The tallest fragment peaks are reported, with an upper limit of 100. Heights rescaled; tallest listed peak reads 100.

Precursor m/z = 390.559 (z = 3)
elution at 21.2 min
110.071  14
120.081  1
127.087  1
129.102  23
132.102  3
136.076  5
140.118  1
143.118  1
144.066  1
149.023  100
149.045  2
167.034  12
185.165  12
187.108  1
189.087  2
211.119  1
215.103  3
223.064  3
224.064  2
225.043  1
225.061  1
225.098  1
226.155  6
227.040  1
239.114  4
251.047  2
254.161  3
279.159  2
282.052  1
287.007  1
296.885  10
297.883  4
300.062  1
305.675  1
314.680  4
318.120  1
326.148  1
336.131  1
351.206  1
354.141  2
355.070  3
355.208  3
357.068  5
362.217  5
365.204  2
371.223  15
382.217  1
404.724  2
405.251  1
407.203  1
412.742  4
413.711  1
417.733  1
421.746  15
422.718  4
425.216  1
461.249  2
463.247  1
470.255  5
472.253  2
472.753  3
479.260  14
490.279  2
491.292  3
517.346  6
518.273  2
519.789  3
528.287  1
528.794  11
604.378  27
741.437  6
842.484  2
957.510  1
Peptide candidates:
#1 LVDTHSKRTL [0.99]
Modified residues: none
Chemical formula: C50H88N16O16
Calculated monoisotopic mass: 1168.6564 Da
Share of listed intensity explained: 38%
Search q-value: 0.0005
From protein: Vimentin (VIM, P08670)
Order not fixed by the main ion series: K7-T9
Identified fragments: y_1+ (132.10); y_4+ (517.35); y_5+ (604.38); y_6+ (741.44); y_6++ (371.22); y_7+ (842.48); y_7++ (421.75); y_8+ (957.51); y_8++ (479.26); y_9++ (528.79); b_9++ (519.79); y_6-H2O++ (362.22); y_7-H2O++ (412.74); y_8-H2O++ (470.26); a_2+ (185.17); int. THS (326.15); int. DTH-H2O (336.13); int. DTH (354.14); immonium H (110.07)

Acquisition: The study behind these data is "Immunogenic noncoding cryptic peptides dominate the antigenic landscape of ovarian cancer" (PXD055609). The sample is from Homo sapiens. Sample details: clinical group: metastatic ovarian cancer; extract: HLA class I immunopeptidome. Digestion: none; peptides measured without protease treatment. Acquired on Orbitrap Eclipse with HCD.